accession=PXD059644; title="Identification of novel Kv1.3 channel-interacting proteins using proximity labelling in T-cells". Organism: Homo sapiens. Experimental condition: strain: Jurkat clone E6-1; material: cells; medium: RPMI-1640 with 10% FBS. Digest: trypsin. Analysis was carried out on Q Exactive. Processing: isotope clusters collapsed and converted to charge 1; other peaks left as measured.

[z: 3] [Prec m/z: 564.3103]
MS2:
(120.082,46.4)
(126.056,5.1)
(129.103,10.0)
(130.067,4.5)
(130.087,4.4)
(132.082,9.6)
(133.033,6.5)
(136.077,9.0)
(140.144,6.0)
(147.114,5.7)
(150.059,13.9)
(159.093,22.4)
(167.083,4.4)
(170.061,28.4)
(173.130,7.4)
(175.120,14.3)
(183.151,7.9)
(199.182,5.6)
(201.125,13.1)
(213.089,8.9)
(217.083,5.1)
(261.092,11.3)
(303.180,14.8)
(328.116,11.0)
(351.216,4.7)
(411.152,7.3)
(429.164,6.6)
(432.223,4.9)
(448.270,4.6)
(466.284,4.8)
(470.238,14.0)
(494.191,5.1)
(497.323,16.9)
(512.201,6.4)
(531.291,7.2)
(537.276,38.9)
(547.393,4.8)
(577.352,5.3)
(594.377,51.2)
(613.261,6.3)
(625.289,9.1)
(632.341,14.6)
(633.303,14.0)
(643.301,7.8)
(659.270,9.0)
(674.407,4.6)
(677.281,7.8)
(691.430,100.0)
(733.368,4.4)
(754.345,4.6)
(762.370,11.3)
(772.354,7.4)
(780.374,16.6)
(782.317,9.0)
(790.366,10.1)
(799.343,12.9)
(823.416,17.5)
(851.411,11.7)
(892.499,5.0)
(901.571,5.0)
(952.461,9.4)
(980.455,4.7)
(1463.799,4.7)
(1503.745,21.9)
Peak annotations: 147.114 y1 +K, 497.323 y4 +PRP, 594.377 y5 +P, 691.430 y6 +P, 901.571 y8 +PL, 643.301 b6, 790.366 b7 +F, 129.103 y1-18, 130.087 y1-17, 577.352 y5-17, 674.407 y6-17, 625.289 b6-18, 772.354 b7-18, 183.151 a2, 762.370 a7, 328.116 int(PDD), 351.216 int(PPR), 429.164 int(PDDT), 448.270 int(PPPR), 677.281 int(PDDTTF), 120.082 F immonium
Candidate sequences:
1. LPDDTTFPLPPPRPK: 0.90
Modified residues: none | Calculated monoisotopic mass: 1689.9090 Da | Error: +0.0 ppm | Cleavages seen: 6 of 14 | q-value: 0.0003 | Protein: ADP-ribosylation factor-binding protein GGA1 (GGA1, Q9UJY5) | Position in protein: 151-165 | Taxon: Homo sapiens | Order taken from the database: L1-T6, P8-L9, P12-P14